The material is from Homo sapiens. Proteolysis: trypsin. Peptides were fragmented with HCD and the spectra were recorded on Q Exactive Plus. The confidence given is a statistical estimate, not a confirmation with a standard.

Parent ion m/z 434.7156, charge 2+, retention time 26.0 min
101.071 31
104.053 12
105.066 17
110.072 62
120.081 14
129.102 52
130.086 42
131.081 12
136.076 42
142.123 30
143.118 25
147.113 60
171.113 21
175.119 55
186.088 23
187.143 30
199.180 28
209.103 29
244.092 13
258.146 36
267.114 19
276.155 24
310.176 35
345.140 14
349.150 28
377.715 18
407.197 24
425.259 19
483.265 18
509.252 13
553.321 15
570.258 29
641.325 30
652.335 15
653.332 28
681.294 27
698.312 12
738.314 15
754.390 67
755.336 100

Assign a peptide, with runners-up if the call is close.
* LGQYMEK (prob. 99%)

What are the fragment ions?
[(147.11, "y1"), (276.16, "y2"), (407.20, "y3"), (570.26, "y4"), (698.31, "y5"), (755.34, "y6"), (171.11, "b2"), (129.10, "y1-18"), (130.09, "y1-17"), (258.15, "y2-18"), (681.29, "y5-17"), (738.31, "y6-17"), (143.12, "a2"), (349.15, "int. GQY"), (101.07, "imm. Q"), (104.05, "imm. M"), (136.08, "imm. Y")]

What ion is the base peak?
The annotation at m/z 755.336 is y6, which stands for the last 6 residues (GQYMEK), charge 1+.